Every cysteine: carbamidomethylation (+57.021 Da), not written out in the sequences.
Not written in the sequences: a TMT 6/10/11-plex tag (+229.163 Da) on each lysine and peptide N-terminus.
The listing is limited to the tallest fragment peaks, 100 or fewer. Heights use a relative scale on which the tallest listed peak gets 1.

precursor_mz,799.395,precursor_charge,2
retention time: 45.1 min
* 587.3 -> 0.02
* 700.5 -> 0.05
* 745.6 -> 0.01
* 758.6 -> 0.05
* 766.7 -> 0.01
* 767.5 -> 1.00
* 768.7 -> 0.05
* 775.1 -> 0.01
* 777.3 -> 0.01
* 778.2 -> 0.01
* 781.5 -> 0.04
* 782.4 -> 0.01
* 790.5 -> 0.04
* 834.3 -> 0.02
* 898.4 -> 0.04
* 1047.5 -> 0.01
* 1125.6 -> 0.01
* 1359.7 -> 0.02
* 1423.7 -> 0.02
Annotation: {"b4": 587.3, "b5": 700.5, "parent-H2O++": 790.5, "y7": 898.4, "b8": 1047.5, "b11": 1423.7}
Putative peptide: ATANLPSYNM(ox)DR [90%]
PTMs: oxidation on M10 | Theoretical neutral mass: 1596.7769 Da | Matched intensity: 13% | Bonds covered: 4 of 11 | Precursor neutral mass: 1596.775 Da

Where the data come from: Taxonomy: Homo sapiens. Cleavage enzyme: trypsin. The instrument in this experiment was Orbitrap Fusion Lumos; ions were fragmented by CID. Fragment masses are of low resolution, good to about 0.5 m/z.